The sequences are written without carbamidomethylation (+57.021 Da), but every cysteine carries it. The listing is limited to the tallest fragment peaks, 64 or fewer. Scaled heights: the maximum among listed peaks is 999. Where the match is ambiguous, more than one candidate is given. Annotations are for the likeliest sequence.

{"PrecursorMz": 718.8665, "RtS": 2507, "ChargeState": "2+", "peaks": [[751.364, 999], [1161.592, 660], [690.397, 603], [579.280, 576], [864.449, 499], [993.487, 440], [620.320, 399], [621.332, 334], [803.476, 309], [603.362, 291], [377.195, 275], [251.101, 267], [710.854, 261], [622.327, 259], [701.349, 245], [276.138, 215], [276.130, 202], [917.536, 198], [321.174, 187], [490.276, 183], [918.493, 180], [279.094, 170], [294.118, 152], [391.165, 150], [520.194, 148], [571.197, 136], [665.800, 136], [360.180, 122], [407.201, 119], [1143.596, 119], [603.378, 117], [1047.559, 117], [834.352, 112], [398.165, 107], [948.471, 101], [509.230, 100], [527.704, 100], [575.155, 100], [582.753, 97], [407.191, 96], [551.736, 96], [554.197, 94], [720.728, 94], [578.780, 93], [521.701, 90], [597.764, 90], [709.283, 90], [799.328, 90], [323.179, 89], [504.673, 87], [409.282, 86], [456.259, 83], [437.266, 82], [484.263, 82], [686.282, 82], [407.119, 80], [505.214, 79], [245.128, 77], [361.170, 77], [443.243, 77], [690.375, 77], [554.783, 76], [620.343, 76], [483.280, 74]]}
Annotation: 276.138 (b2) | 377.195 (y3) | 391.165 (b3) | 490.276 (y4) | 520.194 (b4) | 603.362 (y5) | 690.397 (y6) | 803.476 (y7) | 834.352 (b7) | 917.536 (y8) | 1143.596 (y10-H2O) | 1161.592 (y10)
Best match: FQDENLSLIAMR - confident, 99%
Elemental formula: C62H101N17O20S
Bonds covered: 8 of 11
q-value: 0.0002
Taxon: Caulobacter vibrioides
Residues whose order the peaks leave open: F1-Q2, A10-R12
Probable second peptide in the scan: DYYELMGEISSK, charge 2, m/z 717.83; its peaks: 279.094 (b2) | 321.174 (y3) | 571.197 (b4) | 620.320 (y6) | 751.364 (y7) | 864.449 (y8) | 993.487 (y9)

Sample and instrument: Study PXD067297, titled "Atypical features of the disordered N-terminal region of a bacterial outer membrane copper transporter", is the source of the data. The sample under study is from Caulobacter vibrioides NA1000. Conditions of this sample: strain: NA1000; medium: PYE. Digestion protease: trypsin. These spectra were measured on timsTOF Pro.